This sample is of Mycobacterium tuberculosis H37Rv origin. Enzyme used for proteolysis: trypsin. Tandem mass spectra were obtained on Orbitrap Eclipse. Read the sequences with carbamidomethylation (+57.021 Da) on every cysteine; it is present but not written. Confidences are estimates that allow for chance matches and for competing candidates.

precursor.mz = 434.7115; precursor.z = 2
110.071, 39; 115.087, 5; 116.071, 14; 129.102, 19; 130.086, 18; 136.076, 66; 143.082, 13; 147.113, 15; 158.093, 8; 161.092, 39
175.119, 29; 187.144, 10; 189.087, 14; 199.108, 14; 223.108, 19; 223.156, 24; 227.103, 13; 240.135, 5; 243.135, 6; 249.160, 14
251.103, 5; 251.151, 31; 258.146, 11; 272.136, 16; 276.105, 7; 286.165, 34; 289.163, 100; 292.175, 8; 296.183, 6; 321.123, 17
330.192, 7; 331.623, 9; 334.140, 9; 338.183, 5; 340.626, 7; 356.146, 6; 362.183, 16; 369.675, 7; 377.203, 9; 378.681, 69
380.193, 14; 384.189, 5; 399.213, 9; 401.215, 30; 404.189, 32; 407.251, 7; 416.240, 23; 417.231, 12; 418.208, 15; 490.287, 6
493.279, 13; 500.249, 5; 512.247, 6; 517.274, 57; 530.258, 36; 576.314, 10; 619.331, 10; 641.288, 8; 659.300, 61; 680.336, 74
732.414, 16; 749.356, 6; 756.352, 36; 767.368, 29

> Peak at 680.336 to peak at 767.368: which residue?
The gap equals 87.032 and corresponds to serine (S), which has a residue mass of 87.032.

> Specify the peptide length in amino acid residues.
Peptide length = 7 residues.

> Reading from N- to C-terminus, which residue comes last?
R, that is, arginine.

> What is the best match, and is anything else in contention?
TSYLDNR
Match confidence: 99%
Alternative assignments: none

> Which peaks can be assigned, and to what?
m/z 175.119: y1 +R
m/z 289.163: y2 +N
m/z 404.189: y3 +D
m/z 517.274: y4 +L
m/z 680.336: y5 +Y
m/z 767.368: y6 +S
m/z 384.189: y6^2
m/z 189.087: b2 +TS
m/z 158.093: y1-NH3
m/z 272.136: y2-NH3
m/z 500.249: y4-NH3
m/z 749.356: y6-H2O
m/z 334.140: b3-H2O
m/z 161.092: a2
m/z 136.076: Y immonium
Probable second peptide in the scan: HLELTEK/2 at m/z 435.24, with y1 147.113, b2 251.151, y3 377.203, b3 380.193, y4 490.287, b4 493.279, y5 619.331, y6 732.414